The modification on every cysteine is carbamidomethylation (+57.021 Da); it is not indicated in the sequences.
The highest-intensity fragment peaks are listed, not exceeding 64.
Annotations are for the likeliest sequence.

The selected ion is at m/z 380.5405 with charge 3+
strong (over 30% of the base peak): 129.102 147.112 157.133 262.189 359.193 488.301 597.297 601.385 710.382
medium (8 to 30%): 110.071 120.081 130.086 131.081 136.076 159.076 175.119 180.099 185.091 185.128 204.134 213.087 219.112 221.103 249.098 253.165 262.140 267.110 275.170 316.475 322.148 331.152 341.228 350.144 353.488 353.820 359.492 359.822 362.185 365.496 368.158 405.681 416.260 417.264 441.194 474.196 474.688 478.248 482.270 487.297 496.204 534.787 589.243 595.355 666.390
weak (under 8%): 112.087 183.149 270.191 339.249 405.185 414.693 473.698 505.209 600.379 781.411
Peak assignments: y1 +K at 147.112 | y2 +D at 262.140 | y3 +P at 359.193 | y3 2+ at 180.099 | y5 +DD at 589.243 | y8 2+ +RPL at 478.248 | y9 2+ +L at 534.787 | b2 +AL at 185.128 | b3 +R at 341.228 | b6 +PLD at 666.390 | b7 +D at 781.411 | y1-H2O at 129.102 | y1-NH3 at 130.086 | a2 at 157.133 | PLDD internal at 441.194 | RPLD internal at 482.270 | R-NH3 immonium at 112.087
Sequences that fit:
  ALRPLDDPDK - 99%
Theoretical neutral mass: 1138.5982 Da | Explained intensity: 36% | From protein: Uroporphyrinogen decarboxylase (AXG93_4170s1160, A0A176VNX3) | Position in protein: 171-180 | Neutral mass: 1138.600 Da | Order not fixed by the main ion series: P4-L5

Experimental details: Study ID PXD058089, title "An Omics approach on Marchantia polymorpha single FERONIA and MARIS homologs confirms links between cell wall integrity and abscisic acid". The material is from Marchantia polymorpha. Experimental condition: run type: fraction series; material: thallus with rhizoids; pooled conditions: Tak-1, Tak-2, Mpfer-1, Mpmri-1; extract: strong cation exchange fractionation; fraction: SCX fraction 8. Digestion: trypsin. MS instrument: Q Exactive Plus | fragmentation: HCD.